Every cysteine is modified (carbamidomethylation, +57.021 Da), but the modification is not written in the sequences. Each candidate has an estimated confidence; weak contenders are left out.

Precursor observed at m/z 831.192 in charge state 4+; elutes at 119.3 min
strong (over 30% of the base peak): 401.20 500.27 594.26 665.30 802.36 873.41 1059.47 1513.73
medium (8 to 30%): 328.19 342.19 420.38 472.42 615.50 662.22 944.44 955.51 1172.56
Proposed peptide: TAIDVLKLNQANGQLTKPMLLDAAHACATSR 0.90
Modifications: only the fixed ones
Formula: C141H241N43O45S2
Calculated mass: 3320.7333 Da
Bonds covered: 10 of 30
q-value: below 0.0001
Species: Leishmania tarentolae
Order not fixed by the main ion series: T1-D4, L6-K17, P18-L20, C27-R31
Matched peaks: int IDV (328.19), int PML (342.19), b4 (401.20), b5 (500.27), y5 (594.26), y6 (665.30), y7 (802.36), y8 (873.41), y9 (944.44), y10 (1059.47), y11 (1172.56), y14 (1513.73)

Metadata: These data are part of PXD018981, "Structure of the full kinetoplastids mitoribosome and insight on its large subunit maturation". The study's record names Leishmania tarentolae and Trypanosoma cruzi cruzi. Digestion was done with trypsin. The instrument in this experiment was Q Exactive; ions were fragmented by HCD.